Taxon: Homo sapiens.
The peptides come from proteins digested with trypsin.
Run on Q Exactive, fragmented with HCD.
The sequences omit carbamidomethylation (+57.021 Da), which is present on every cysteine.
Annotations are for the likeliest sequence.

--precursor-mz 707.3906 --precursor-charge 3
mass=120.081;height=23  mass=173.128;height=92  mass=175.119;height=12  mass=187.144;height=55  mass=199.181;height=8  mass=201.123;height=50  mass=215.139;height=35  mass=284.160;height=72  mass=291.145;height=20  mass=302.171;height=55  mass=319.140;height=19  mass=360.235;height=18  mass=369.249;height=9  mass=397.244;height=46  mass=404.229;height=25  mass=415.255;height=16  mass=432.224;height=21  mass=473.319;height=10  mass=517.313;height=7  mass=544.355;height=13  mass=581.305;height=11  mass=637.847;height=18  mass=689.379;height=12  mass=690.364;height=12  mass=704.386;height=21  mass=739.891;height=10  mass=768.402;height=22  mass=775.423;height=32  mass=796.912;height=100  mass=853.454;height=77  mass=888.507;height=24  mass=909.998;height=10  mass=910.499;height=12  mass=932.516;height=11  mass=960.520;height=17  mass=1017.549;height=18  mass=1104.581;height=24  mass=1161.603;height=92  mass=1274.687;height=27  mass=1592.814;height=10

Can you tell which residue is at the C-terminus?
Lysine (K).

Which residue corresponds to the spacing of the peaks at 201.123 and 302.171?
They sit 101.048 apart, and that matches threonine (T) (residue mass 101.048).

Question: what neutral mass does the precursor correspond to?
By the relation M = (m/z − 1.00728) × 3, M is 2119.150 Da.

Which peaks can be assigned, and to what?
y3 +GRK at 360.235 | y4 +L at 473.319 | y5 +A at 544.355 | y6 +C at 704.386 | y7 +A at 775.423 | y8 +L at 888.507 | y9 +E at 1017.549 | y10 +S at 1104.581 | y11 +G at 1161.603 | y11 2+ at 581.305 | y12 +L at 1274.687 | y12 2+ at 637.847 | y14 2+ +GF at 739.891 | y15 2+ +G at 768.402 | y16 +G at 1592.814 | y16 2+ at 796.912 | y17 2+ +I at 853.454 | y18 2+ +I at 909.998 | y19 2+ +T at 960.520 | b2 +SI at 201.123 | b3 +T at 302.171 | b4 +I at 415.255 | b3-H2O at 284.160 | b4-H2O at 397.244 | a2 at 173.128 | internal IT-CO at 187.144 | internal IT at 215.139 | internal GGGF at 319.140 | immonium F at 120.081 | y18 2+ M+1 at 910.499

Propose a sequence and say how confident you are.
SITIIGGGFLGSELACALGRK (confidence 0.99)